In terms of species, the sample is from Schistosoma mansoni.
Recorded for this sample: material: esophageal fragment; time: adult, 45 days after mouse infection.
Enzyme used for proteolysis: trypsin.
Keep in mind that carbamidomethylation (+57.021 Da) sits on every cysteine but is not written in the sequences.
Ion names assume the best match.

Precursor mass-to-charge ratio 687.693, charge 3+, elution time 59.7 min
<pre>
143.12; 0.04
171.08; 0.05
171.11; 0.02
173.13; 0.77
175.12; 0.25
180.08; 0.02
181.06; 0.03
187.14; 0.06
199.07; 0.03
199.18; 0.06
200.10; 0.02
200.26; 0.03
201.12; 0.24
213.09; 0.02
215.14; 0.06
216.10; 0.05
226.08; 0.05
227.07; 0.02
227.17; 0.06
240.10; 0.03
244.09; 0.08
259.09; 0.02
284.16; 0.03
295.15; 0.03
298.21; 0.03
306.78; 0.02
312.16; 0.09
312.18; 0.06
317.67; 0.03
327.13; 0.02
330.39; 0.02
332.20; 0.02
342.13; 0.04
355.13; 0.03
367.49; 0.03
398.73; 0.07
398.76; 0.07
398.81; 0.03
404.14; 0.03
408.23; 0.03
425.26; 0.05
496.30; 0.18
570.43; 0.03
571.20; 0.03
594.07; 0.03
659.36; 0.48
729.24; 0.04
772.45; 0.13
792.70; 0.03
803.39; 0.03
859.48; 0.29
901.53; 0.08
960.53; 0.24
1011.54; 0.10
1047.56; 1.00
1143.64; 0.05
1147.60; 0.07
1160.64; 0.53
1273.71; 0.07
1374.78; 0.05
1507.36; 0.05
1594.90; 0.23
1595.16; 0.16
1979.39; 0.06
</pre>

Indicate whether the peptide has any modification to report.
None.

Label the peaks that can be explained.
- 175.12: y1 +R
- 312.18: y2 +H
- 425.26: y3 +L
- 496.30: y4 +A
- 659.36: y5 +Y
- 772.45: y6 +L
- 859.48: y7 +S
- 960.53: y8 +T
- 1047.56: y9 +S
- 1160.64: y10 +L
- 1374.78: y12 +TL
- 201.12: b2 +SL
- 295.15: y2-NH3
- 408.23: y3-NH3
- 173.13: a2
- 187.14: int TL-CO
- 199.18: int LL-CO
- 215.14: int TL
- 216.10: int NE-CO
- 226.08: int NE-H2O
- 227.17: int LL
- 244.09: int NE

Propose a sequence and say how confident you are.
SLNEQDTLLSTSLYALHR
Match probability: 0.99

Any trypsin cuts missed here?
No missed sites.

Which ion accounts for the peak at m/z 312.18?
The ion y2 accounts for m/z 312.18: the last 2 residues (HR), charge 1+.